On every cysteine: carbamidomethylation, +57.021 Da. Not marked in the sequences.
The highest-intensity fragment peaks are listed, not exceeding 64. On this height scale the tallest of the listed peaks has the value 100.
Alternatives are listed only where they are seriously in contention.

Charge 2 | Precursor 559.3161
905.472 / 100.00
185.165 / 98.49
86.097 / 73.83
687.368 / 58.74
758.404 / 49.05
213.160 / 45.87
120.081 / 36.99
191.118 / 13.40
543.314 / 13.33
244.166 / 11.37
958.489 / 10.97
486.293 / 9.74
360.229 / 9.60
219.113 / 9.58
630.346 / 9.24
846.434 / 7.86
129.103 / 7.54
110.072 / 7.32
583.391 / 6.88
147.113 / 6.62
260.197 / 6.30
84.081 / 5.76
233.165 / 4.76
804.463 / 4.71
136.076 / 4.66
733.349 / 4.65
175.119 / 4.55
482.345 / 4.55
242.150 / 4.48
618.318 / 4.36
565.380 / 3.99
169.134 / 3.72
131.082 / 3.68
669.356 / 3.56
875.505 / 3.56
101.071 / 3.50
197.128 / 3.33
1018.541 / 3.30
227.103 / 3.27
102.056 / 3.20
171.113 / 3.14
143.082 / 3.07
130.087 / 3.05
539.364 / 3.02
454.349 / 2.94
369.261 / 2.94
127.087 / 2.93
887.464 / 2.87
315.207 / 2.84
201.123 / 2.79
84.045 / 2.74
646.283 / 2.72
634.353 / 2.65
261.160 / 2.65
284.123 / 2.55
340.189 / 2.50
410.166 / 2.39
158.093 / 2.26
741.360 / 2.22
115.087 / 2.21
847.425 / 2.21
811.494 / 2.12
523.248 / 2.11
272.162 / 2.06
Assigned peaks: 147.11 y1 | 260.20 y2 | 486.29 y4 | 543.31 y5 | 272.16 y5++ | 630.35 y6 | 687.37 y7 | 758.40 y8 | 905.47 y9 | 213.16 b2 | 360.23 b3 | 129.10 y1-H2O | 130.09 y1-NH3 | 669.36 y7-H2O | 887.46 y9-H2O | 185.17 a2 | 191.12 FA-CO internal | 219.11 FA internal | 227.10 PE internal | 233.17 IF-CO internal | 261.16 IF internal | 284.12 GPE internal | 340.19 PEL internal | 84.05 immonium E-H2O | 84.08 immonium K-NH3 | 86.10 immonium L/I | 102.06 immonium E | 120.08 immonium F
Proposed peptides:
1. VIFAGSGPELK (99%)
Modifications: none
Formula: C52H84N12O15
Precursor error: -0.2 ppm
Intensity explained: 80%
Observed mass: 1116.618 Da
Stretches of unproven order: V1-I2, P8-E9

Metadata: Sample organism: Enterobacter cloacae. Sample conditions: strain: ATCC 23355; material: cell lysate; extract: streptavidin enrichment of click-labelled proteins. The enzyme used for digestion was trypsin. Instrument for these spectra: Q Exactive Plus. Fragments with a clear isotope pattern were recalculated as singly charged ions.